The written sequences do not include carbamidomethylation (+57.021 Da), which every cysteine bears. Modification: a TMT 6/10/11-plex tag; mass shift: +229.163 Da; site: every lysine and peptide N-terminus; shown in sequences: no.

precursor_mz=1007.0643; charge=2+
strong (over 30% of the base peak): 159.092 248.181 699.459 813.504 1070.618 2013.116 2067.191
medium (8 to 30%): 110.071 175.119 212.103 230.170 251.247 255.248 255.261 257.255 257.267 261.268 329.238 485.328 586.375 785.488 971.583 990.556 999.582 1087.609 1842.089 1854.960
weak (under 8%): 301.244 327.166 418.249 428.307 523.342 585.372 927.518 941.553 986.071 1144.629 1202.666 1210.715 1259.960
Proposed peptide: TSPSPIGGPPPSWFK, 0.90
Formula: C90[13C]8H147N19[15N]2O24; Calculated monoisotopic mass: 2012.1137 Da; Bonds covered: 5 of 14; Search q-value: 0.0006; Stretches of unproven order: T1-S2, P3-G7, P10-W13, F14-K15
Interpreted peaks: 159.092 [imm. W], 230.170 [intact tag], 418.249 [b2], 523.342 [y2], 990.556 [y6], 1087.609 [y7], 1144.629 [y8], 2013.116 [parent]

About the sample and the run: Sample origin: Mytilus galloprovincialis. Sample details: material: oocytes; multiplexed conditions: seawater control, DMSO 1.5 M, ethylene glycol 1.5 M, each cryoprotectant with flash freezing or monitored slow freezing; fraction: 8. Peptides were generated by digestion with trypsin. The mass spectrometer was LTQ Orbitrap Elite.